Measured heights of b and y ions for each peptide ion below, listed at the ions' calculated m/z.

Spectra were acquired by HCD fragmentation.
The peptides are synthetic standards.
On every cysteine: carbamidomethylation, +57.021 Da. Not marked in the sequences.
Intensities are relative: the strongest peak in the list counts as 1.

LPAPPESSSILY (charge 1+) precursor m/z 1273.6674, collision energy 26
1160.583:0.07 = y11
1092.594:0.36 = b11
1063.531:0.10 = y10
992.494:1.00 = y9
979.509:0.46 = b10
895.441:0.04 = y8
866.425:0.13 = b9
779.393:0.07 = b8
692.361:0.09 = b7
605.329:0.10 = b6
379.234:0.04 = b4
211.144:0.01 = b2

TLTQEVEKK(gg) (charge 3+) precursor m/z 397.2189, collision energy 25
874.463:0.08 = y6
746.404:0.97 = y5
617.362:0.61 = y4
573.288:0.38 = b5
544.801:0.07 = y8(2+)
518.293:1.00 = y3
488.259:0.59 = y7(2+)
444.245:0.17 = b4
437.735:0.10 = y6(2+)
389.251:0.36 = y2
316.187:0.04 = b3
309.184:0.12 = y4(2+)
215.139:0.79 = b2

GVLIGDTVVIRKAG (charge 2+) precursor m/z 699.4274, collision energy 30
1241.758:0.05 = y12
1128.674:0.32 = y11
1015.589:1.00 = y10
958.568:0.17 = y9
843.541:0.24 = y8
755.430:0.03 = b8
742.493:0.13 = y7
670.917:0.03 = y13(2+)
661.911:0.09 = b13(2+)
643.425:0.15 = y6
621.382:0.39 = y12(2+)
564.840:0.36 = y11(2+)
555.314:0.04 = b6
544.357:0.12 = y5
508.298:0.14 = y10(2+)
479.788:0.03 = y9(2+)
440.287:0.03 = b5
431.272:0.10 = y4
383.265:0.09 = b4
275.171:0.03 = y3
270.181:0.91 = b3
157.097:0.13 = b2

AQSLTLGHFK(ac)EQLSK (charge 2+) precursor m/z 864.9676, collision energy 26
1529.832:0.33 = y13
1495.790:0.37 = b13
1382.706:0.11 = b12
1329.716:0.48 = y11
1254.648:0.10 = b11
1228.668:0.72 = y10
1125.605:0.16 = b10
1115.584:1.00 = y9
1058.563:0.39 = y8
921.504:0.35 = y7
808.431:0.15 = b8
791.915:0.09 = b14(2+)
765.420:0.68 = y13(2+)
721.904:0.19 = y12(2+)
665.362:0.31 = y11(2+)
614.838:0.10 = y10(2+)
475.287:0.11 = y4
287.135:0.14 = b3
234.145:0.38 = y2
200.103:0.32 = b2
147.113:0.17 = y1

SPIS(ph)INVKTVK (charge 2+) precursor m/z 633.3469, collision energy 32
968.518:0.56 = y8
801.519:0.22 = y7
791.370:0.16 = b7
688.435:0.59 = y6
589.831:0.31 = y10(2+)
475.324:0.34 = y4
347.229:0.39 = y3
298.176:0.33 = b3
246.181:0.36 = y2
185.092:0.84 = b2
147.113:1.00 = y1

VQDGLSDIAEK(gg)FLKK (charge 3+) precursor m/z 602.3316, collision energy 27
1292.721:0.02 = y10
1205.689:0.02 = y9
1090.662:0.02 = y8
977.578:0.06 = y7
906.541:0.03 = y6
853.460:0.14 = y14(2+)
789.430:1.00 = y13(2+)
777.498:0.02 = y5
731.917:0.18 = y12(2+)
703.406:0.03 = y11(2+)
646.864:0.13 = y10(2+)
603.348:0.03 = y9(2+)
545.835:0.02 = y8(2+)
535.360:0.02 = y4
489.293:0.01 = y7(2+)
343.161:0.03 = b3
275.208:0.02 = y2
228.134:0.14 = b2
147.113:0.02 = y1

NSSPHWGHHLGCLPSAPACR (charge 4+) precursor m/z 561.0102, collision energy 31
1040.445:0.02 = b9
903.386:0.03 = b8
834.378:0.05 = b15(2+)
758.361:0.21 = y7
742.336:0.33 = b13(2+)
709.305:0.02 = b6
685.794:0.37 = b12(2+)
661.309:0.23 = y6
605.779:0.06 = b11(2+)
577.268:0.05 = b10(2+)
574.277:0.17 = y5
523.226:0.03 = b5
520.726:0.05 = b9(2+)
503.239:1.00 = y4
457.532:0.02 = b12(3+)
406.187:0.19 = y3
379.684:0.11 = y7(2+)
335.150:0.07 = y2
287.642:0.03 = y5(2+)
252.123:0.49 = y4(2+)
202.082:0.08 = b2
175.119:0.06 = y1